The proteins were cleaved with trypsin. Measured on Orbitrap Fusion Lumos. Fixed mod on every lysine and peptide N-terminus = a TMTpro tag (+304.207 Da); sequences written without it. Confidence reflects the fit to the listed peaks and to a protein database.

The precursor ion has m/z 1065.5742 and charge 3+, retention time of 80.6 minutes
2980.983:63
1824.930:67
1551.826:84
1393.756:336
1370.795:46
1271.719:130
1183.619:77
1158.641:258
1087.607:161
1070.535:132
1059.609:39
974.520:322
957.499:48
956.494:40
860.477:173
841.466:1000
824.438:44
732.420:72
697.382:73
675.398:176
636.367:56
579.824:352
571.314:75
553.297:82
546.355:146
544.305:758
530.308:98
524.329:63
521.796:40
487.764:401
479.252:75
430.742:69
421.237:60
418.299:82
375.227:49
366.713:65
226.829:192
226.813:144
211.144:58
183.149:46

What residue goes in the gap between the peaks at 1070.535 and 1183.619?
Observed difference: 113.084. Matching residue: leucine or isoleucine (L/I). Residue mass: 113.084.

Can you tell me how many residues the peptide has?
The peptide is 27 residues long.

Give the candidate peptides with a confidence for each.
LQEGQNIALVSDAGTPLINDPGYHLVR, probability 99%

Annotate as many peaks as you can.
841.47 (y7), 1393.76 (y12), 974.52 (b6), 1158.64 (b8), 675.40 (b3), 860.48 (b5), 1087.61 (b7), 546.36 (b2), 1070.54 (y9), 1271.72 (b9), 1551.83 (y14), 418.30 (b1), 553.30 (int. PLIND), 1183.62 (y10), 697.38 (y12++), 732.42 (b4), 1824.93 (y17), 524.33 (y4), 421.24 (y7++), 211.14 (int. PL), 957.50 (b6-NH3), 1370.80 (b10), 183.15 (int. PL-CO), 824.44 (y7-NH3), 956.49 (y8), 1059.61 (a7)